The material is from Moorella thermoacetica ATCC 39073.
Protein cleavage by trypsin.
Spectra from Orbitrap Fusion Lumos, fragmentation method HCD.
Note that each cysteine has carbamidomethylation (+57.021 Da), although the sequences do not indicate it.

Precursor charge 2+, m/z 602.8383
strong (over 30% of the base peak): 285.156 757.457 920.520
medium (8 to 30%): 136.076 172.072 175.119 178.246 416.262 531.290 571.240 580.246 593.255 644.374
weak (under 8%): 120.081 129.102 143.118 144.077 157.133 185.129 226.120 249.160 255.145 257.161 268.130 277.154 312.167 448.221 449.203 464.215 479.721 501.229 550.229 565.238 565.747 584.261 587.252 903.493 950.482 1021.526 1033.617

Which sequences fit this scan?
NGIYIIDLQR (99%)

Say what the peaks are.
175.119 y1
416.262 y3
531.290 y4
644.374 y5
757.457 y6
920.520 y7
172.072 b2
285.156 b3
448.221 b4
903.493 y7-17
268.130 b3-17
144.077 a2
257.161 a3
249.160 internal IY-28
277.154 internal IY
136.076 Y immonium

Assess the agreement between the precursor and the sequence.
Calculated m/z 602.8379 implies an error of +0.7 ppm.

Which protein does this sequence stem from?
Small ribosomal subunit protein uS2 (rpsB, Q2RJP3), residues 36 to 45; the same sequence is also encoded elsewhere (other genes: 1).

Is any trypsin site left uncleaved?
Zero missed sites.

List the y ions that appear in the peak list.
y1, y3, y4, y5, y6 and y7.